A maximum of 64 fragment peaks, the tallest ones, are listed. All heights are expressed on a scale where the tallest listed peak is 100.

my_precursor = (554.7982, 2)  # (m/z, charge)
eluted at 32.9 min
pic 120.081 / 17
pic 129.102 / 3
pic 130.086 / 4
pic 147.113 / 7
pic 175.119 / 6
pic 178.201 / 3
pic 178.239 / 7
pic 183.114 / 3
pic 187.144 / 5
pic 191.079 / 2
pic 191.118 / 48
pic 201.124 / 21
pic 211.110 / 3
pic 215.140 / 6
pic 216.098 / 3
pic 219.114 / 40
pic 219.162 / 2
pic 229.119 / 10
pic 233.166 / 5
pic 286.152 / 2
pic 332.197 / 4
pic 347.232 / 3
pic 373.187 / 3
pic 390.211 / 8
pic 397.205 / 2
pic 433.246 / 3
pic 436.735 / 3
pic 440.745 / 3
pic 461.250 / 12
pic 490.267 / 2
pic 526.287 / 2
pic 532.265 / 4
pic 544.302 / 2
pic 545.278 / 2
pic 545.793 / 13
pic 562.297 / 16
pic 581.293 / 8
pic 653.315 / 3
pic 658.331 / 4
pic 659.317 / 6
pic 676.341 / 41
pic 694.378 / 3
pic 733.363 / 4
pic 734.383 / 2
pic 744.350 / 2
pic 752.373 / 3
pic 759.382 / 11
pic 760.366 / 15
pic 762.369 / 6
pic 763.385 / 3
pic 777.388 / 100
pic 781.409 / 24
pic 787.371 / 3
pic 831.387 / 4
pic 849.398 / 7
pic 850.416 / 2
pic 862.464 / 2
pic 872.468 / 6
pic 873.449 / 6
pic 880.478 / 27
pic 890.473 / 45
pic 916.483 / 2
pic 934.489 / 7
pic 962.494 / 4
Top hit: EVVSLPDSIK with a sodium ion in place of a proton (+21.982 Da); the site is not settled (confidence 90%)
Explained peaks:
ion	m/z
y1-H2O	129.10
y1-NH3	130.09
y1	147.11
a2	201.12
b2-H2O	211.11
b2	229.12
y3	347.23
b4-H2O	397.21
y8++	440.75
precursor-H2O++	545.79
y5	581.29
y6	694.38
b7-H2O	744.35
b7	762.37
y7	781.41
b8-H2O	831.39
b8	849.40
y8-H2O	862.46
y8	880.48
a9	934.49
b9	962.49

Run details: The biological source of the sample is Pyropia haitanensis. Recorded for this sample: material: thalli; treatment: hydrated (control). Enzyme: trypsin. The fragmentation method was HCD, and the measurements were made on Orbitrap Fusion Lumos.